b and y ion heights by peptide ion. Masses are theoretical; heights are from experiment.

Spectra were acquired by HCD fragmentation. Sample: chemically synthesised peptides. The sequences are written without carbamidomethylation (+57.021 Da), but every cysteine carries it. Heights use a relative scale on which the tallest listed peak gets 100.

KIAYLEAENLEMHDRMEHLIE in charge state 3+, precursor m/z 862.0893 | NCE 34
148.060,45(y1+) 242.186,82(b2+) 261.145,82(y2+)
313.223,73(b3+) 476.287,45(b4+) 511.287,45(y4+)
589.371,36(b5+) 718.413,18(b6+) 720.324,9(y11++)
789.451,9(b7+) 833.887,9(y13++) 898.409,9(y14++)
907.449,9(b15++) 918.493,18(b8+) 927.472,55(y7+)
933.927,18(y15++) 972.969,18(b16++) 998.449,36(y16++)
1032.536,27(b9+) 1037.490,82(b17++) 1042.499,100(y8+)
1054.991,27(y17++) 1106.020,45(b18++) 1136.522,18(y18++)
1162.562,9(b19++) 1172.041,45(y19++) 1179.557,55(y9+)
1228.583,9(y20++) 1310.598,27(y10+)

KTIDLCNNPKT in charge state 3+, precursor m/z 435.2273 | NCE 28
120.066,100(y1+) 173.110,4(y3++) 229.634,2(b4++)
230.150,6(b2+) 248.160,9(y2+) 343.234,9(b3+)
345.213,40(y3+) 366.191,2(b6++) 367.169,3(y6++)
423.213,9(b7++) 458.261,71(b4+) 459.256,20(y4+)
480.234,5(b8++) 571.345,37(b5+) 573.299,45(y5+)
592.808,4(b10++) 731.376,9(b6+) 733.330,16(y6+)
845.419,4(b7+) 846.414,3(y7+) 959.461,4(b8+)

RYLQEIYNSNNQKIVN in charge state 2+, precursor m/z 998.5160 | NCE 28
433.256,6(b3+) 473.308,6(y4+) 561.314,6(b4+)
690.357,12(b5+) 698.336,3(b11++) 762.365,12(b12++)
803.441,26(b6+) 826.413,12(b13++) 882.955,100(b14++)
932.489,53(b15++) 966.504,15(b7+) 1080.547,12(b8+)
1167.579,6(b9+) 1193.591,3(y10+) 1281.622,6(b10+)
1395.665,9(b11+) 1523.724,12(b12+)

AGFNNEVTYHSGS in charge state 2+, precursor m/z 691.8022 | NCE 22
106.050,1(y1+) 129.066,1(b2+) 163.071,1(y2+)
250.103,7(y3+) 276.134,12(b3+) 387.162,30(y4+)
390.177,15(b4+) 504.220,9(b5+) 550.226,29(y5+)
554.239,12(y10++) 567.254,6(b10++) 610.770,9(b11++)
627.773,32(y11++) 633.263,21(b6+) 639.281,10(b12++)
651.273,100(y6+) 656.284,9(y12++) 732.331,21(b7+)
750.342,61(y7+) 833.379,5(b8+) 879.384,20(y8+)
993.427,21(y9+) 996.442,2(b9+) 1107.470,17(y10+)
1133.501,4(b10+) 1254.539,1(y11+)

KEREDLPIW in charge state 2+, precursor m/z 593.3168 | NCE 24
205.097,20(y1+) 318.181,2(y2+) 386.203,2(b6++)
415.234,14(y3+) 434.730,41(b7++) 491.272,100(b8++)
528.318,4(y4+) 658.315,6(b5+) 771.400,16(b6+)
772.388,3(y6+) 981.536,17(b8+) 1057.531,1(y8+)

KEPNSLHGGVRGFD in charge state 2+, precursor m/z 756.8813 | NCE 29
258.145,3(b2+) 422.707,3(y8++) 494.236,2(y4+)
522.765,2(y10++) 579.786,4(y11++) 588.318,2(b11++)
628.313,100(y12++) 650.326,3(y6+) 669.357,2(b6+)
690.363,3(b13++) 692.834,6(y13++) 707.347,17(y7+)
806.416,3(b7+) 844.406,19(y8+) 957.490,4(y9+)
1044.522,5(y10+) 1158.565,2(y11+) 1255.618,15(y12+)

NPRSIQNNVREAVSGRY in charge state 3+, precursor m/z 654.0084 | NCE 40
182.081,74(y1+) 212.103,16(b2+) 338.182,10(y2+)
348.693,10(b6++) 368.204,26(b3+) 395.204,23(y3+)
405.714,10(b7++) 455.236,19(b4+) 469.246,10(y8++)
482.236,48(y4+) 518.780,10(y9++) 568.320,45(b5+)
581.304,39(y5+) 590.321,19(b10++) 632.823,26(y11++)
652.341,61(y6+) 654.842,29(b11++) 690.361,32(b12++)
696.379,42(b6+) 696.853,58(y12++) 739.895,19(b13++)
753.395,39(y13++) 781.384,58(y7+) 783.411,16(b14++)
796.911,100(y14++) 810.422,39(b7+) 811.922,26(b15++)
924.465,32(b8+)

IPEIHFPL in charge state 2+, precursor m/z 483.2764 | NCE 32
211.144,5(b2+) 229.155,100(y2+) 340.187,8(b3+)
376.223,15(y3+) 426.734,66(y7++) 513.282,6(y4+)
590.330,5(b5+) 737.398,7(b6+) 755.409,7(y6+)
852.461,17(y7+)

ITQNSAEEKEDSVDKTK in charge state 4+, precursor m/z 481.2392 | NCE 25
147.113,1(y1+) 215.139,22(b2+) 246.145,1(y4++)
248.160,2(y2+) 295.679,2(y5++) 339.195,6(y6++)
376.255,4(y3+) 393.535,2(y10+++) 396.709,2(y7++)
457.241,2(b4+) 460.228,1(y12+++) 461.230,2(y8++)
489.239,5(y13+++) 491.282,13(y4+) 525.277,4(y9++)
527.253,9(y14+++) 544.273,3(b5+) 558.932,7(b15+++)
569.939,44(y15+++) 589.799,9(y10++) 590.351,3(y5+)
592.615,5(b16+++) 603.622,100(y16+++) 623.283,3(b11++)
654.320,17(y11++) 666.799,2(b12++) 677.383,3(y6+)
689.838,14(y12++) 733.354,15(y13++) 790.376,45(y14++)
792.410,2(y7+) 921.452,1(y8+)

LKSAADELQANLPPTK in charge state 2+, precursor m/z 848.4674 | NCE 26
147.113,5(y1+) 242.186,23(b2+) 248.160,4(y2+)
329.218,5(b3+) 345.213,4(y3+) 400.255,3(b4+)
442.266,100(y4+) 471.293,4(b5+) 555.350,5(y5+)
586.320,10(b6+) 669.393,3(y6+) 715.362,10(b7+)
740.430,17(y7+) 791.925,14(y15++) 828.446,5(b8+)
868.489,19(y8+) 956.505,10(b9+) 981.573,8(y9+)
1110.615,14(y10+) 1225.642,17(y11+) 1254.669,40(b12+)
1296.679,13(y12+) 1351.722,5(b13+) 1454.749,24(y14+)

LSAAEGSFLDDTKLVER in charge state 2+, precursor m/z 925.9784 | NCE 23
175.119,26(y1+) 272.160,15(b3+) 304.162,22(y2+)
343.198,23(b4+) 403.230,25(y3+) 472.240,24(b5+)
516.314,19(y4+) 616.294,11(b7+) 618.335,8(y10++)
644.409,13(y5+) 661.851,7(y11++) 690.362,39(y12++)
745.457,47(y6+) 754.883,43(y13++) 763.362,11(b8+)
790.402,59(y14++) 825.920,71(y15++) 860.484,45(y7+)
869.436,43(y16++) 876.446,14(b9+) 975.511,67(y8+)
991.473,17(b10+) 1088.595,67(y9+) 1106.500,25(b11+)
1235.663,52(y10+) 1322.695,33(y11+) 1335.643,10(b13+)
1379.717,100(y12+) 1448.727,11(b14+) 1508.759,36(y13+)
1547.795,16(b15+) 1579.796,8(y14+) 1676.838,13(b16+)